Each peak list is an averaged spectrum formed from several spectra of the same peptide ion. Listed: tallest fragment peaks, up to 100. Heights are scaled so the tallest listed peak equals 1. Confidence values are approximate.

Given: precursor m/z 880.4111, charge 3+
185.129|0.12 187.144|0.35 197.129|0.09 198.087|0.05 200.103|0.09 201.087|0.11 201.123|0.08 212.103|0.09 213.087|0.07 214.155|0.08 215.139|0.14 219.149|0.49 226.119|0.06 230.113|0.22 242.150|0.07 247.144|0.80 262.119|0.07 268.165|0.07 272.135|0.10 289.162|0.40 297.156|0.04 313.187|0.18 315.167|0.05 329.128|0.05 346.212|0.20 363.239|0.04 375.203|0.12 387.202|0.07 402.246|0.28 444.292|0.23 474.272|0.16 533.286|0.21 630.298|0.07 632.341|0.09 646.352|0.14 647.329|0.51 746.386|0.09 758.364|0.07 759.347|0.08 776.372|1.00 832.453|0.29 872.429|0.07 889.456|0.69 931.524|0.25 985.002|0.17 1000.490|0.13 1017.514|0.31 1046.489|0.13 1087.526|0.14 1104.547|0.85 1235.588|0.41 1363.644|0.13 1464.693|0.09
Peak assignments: 289.162 y2, 402.246 y3, 533.286 y4, 647.329 y5, 776.372 y6, 889.456 y7, 1017.514 y8, 1104.547 y9, 1235.588 y10, 1363.644 y11, 1464.693 y12, 247.144 b2, 346.212 b3, 474.272 b4, 632.341 b6, 746.386 b7, 1046.489 b10, 272.135 y2-NH3, 630.298 y5-NH3, 758.364 y6-H2O, 759.347 y6-NH3, 872.429 y7-NH3, 1000.490 y8-NH3, 1087.526 y9-NH3, 219.149 a2, 212.103 int. TQ-H2O, 214.155 int. QI-CO, 230.113 int. TQ, 242.150 int. QI, 297.156 int. VQS-H2O, 315.167 int. VQS, 375.203 int. FVQ
Match: VFVQSANGNEETQMSQIENMINR [near certain]
Modified residues: none
Chemical formula: C108H175N33O40S2
Monoisotopic mass: 2638.2115 Da
Explained intensity: 75%
Bond coverage: 17 of 22
Protein's organism: Escherichia coli

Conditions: The sample is from Escherichia coli. Fragmentation was done with HCD.